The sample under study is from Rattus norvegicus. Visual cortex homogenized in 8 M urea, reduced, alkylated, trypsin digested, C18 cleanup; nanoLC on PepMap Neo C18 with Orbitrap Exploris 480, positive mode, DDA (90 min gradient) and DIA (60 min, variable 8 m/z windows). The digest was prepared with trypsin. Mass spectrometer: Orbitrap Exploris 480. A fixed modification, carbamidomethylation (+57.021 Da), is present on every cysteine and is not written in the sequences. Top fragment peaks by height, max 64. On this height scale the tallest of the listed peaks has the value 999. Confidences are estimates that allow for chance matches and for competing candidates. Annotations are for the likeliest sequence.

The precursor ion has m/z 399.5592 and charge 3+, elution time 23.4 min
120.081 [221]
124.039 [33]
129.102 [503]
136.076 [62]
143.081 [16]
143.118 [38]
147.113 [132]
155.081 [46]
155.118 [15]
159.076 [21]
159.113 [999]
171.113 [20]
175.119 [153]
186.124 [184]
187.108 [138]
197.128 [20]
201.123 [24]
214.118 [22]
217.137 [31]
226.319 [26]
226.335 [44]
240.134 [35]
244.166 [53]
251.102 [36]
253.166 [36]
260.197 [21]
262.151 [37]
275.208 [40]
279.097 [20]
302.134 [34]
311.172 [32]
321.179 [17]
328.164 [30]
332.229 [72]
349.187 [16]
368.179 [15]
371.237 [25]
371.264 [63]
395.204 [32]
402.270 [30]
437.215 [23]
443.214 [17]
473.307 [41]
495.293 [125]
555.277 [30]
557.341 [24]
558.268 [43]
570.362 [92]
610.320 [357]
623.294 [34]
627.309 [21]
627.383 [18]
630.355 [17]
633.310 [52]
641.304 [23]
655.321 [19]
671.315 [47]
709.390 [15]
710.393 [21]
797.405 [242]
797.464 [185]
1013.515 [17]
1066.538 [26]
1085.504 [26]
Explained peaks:
| m/z | ion |
|---|---|
| 120.081 | b3-H2O²⁺ |
| 129.102 | y1-H2O |
| 147.113 | y1 |
| 240.134 | b3-NH3 |
| 260.197 | y2 |
| 402.270 | y4 |
| 473.307 | y5 |
| 570.362 | y6 |
| 627.309 | b7 |
| 627.383 | y7 |
First choice: AKGPESGPAAALK
Match confidence: 90%
Also possible: -
PTMs: none; Chemical formula: C52H89N15O17; Theoretical neutral mass: 1195.6561 Da; Precursor error: -0.3 ppm; Explained intensity: 23%; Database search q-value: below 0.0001; Stretches of unproven order: A1-S6